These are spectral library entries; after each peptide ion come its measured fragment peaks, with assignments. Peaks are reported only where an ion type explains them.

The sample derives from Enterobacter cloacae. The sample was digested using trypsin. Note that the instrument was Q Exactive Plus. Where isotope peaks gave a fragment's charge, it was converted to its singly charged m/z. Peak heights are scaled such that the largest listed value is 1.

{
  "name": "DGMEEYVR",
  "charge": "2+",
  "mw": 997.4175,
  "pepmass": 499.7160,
  "moz": [72.082,84.045,88.040,102.055,104.053,112.087,136.076,145.061,158.093,161.075,173.056,175.119,189.070,233.096,257.161,259.095,261.091,274.188,276.102,286.086,304.096,404.145,420.227,422.156,437.252,548.281,566.294,677.325,695.337,826.377,883.401],
  "h": [0.09,0.02,0.12,0.04,1.00,0.02,0.04,0.09,0.02,0.04,0.09,0.33,0.02,0.04,0.03,0.02,0.05,0.07,0.03,0.01,0.05,0.02,0.02,0.01,0.27,0.05,0.45,0.21,0.95,0.13,0.02],
  "ion": ["imm(V)","imm(E-H2O)","a1","imm(E)","imm(M)","imm(R-NH3)","imm(Y)","a2","y1-NH3","int. GM-CO","b2","y1","int. GM","int. ME-CO","y2-NH3","int. EE","int. ME","y2","a3","b3-H2O","b3","int. EEY-H2O","y3-NH3","int. EEY","y3","y4-H2O","y4","y5-H2O","y5","y6","y7"]
}
Conf.: very high, 99%

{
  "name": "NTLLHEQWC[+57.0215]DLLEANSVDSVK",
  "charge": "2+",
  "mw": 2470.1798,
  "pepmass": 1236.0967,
  "moz": [216.098,246.181,251.150,267.109,301.186,311.171,329.182,333.213,377.157,380.194,395.167,442.267,448.241,547.310,551.330,579.328,634.341,680.375,691.342,708.366,748.383,819.420,836.427,930.454,948.467,994.506,1004.486,1022.506,1061.547,1174.637,1182.541,1227.596,1289.657,1297.561,1410.647,1449.687,1506.699,1523.734,1635.765,1652.781,1723.812,1763.828,1874.845,1892.868,2029.933,2143.017,2256.099,2471.187],
  "h": [0.06,0.03,0.02,0.04,0.05,0.03,0.12,0.13,0.02,0.02,0.02,0.05,0.13,0.04,0.07,0.12,0.08,0.02,0.02,0.17,0.10,0.18,0.13,0.02,0.14,0.02,0.02,0.08,0.07,0.12,0.05,0.11,0.04,0.16,0.15,0.14,0.02,0.14,0.23,0.15,0.03,0.12,0.03,0.20,0.30,0.11,0.03,1.00],
  "ion": ["b2","y2","int. LH","int. HE","a3","b3-H2O","b3","y3","int. HEQ-H2O","int. LHE","int. HEQ","b4","y4","y5","a5","b5","y6","a6","b6-NH3","b6","y7","y8","b7","y9-H2O","y9","a8","b8-H2O","b8","y10","y11","b9","precursor-NH3^2+","y12","b10","b11","y13","b12-NH3","b12","y14","b13","b14","y15","y16-H2O","y16","y17","y18","y19","precursor"]
}
Conf.: very high, 99%

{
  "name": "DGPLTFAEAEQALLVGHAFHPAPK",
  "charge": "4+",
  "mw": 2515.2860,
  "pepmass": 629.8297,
  "moz": [173.092,183.150,191.118,201.088,211.145,215.140,219.114,221.129,226.155,244.166,249.124,252.099,270.109,329.147,412.257,466.233,484.244,613.298,659.346,696.387,702.346,767.423,831.386,904.482,961.503,1060.573,1173.658,1286.740,1357.781,1468.815,1485.838,1614.878,1685.917,1814.956,1885.995],
  "h": [0.11,0.18,0.11,0.24,0.13,0.10,0.13,0.32,0.13,0.65,0.14,0.11,0.32,0.11,0.43,0.18,0.11,0.09,0.09,0.14,0.11,0.27,0.14,0.31,1.00,0.83,0.74,0.55,0.55,0.30,0.28,0.28,0.37,0.21,0.36],
  "ion": ["int. AE-CO","int. PL-CO","int. FA-CO","int. AE","int. PL","int. LT","int. FA","int. TF-CO","y2-H2O","y2","int. TF","b3-H2O","b3","int. AEQ","y4","b5-H2O","b5","b6-H2O","int. PLTFAE","y6","b7","y7","b8","y8","y9","y10","y11","y12","y13","y14-NH3","y14","y15","y16","y17","y18"]
}
Conf.: very high, 99%

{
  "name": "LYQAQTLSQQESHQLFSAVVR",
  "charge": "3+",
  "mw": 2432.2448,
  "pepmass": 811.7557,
  "moz": [172.108,175.119,200.103,216.098,249.160,274.188,277.155,292.130,301.153,328.163,363.169,373.255,405.214,444.293,473.202,476.252,531.327,678.396,687.347,755.896,791.481,919.540,970.514,1006.030,1056.602,1143.631,1272.669,1383.711,1400.727,1511.765,1528.791,1597.805,1615.820,1710.898,1728.904,1811.936,1829.952,1940.990,1958.013,2012.027,2029.048,2139.097,2140.089,2157.104,2320.163],
  "h": [0.03,0.14,0.10,0.04,0.41,0.04,0.18,0.16,0.03,0.05,0.05,0.03,0.22,0.03,0.03,0.08,0.15,0.24,0.03,0.04,0.23,0.25,0.06,0.06,0.20,0.32,0.18,0.09,0.20,0.18,0.10,0.06,1.00,0.04,0.49,0.12,0.80,0.47,0.33,0.18,0.81,0.29,0.44,0.19,0.05],
  "ion": ["int. QA-CO","y1","int. QA","int. SQ","a2","y2","b2","int. YQ","int. AQT","int. QAQ","int. YQA","y3","b3","y4","int. SQQE","b4","y5","y6","b6-H2O","y13-H2O^2+","y7","y8","y17-H2O^2+","y18-H2O^2+","y9","y10","y11","y12-NH3","y12","y13-NH3","y13","y14-H2O","y14","y15-H2O","y15","y16-H2O","y16","y17-NH3","y17","y18-NH3","y18","y19-H2O","y19-NH3","y19","y20"]
}
Conf.: very high, 99%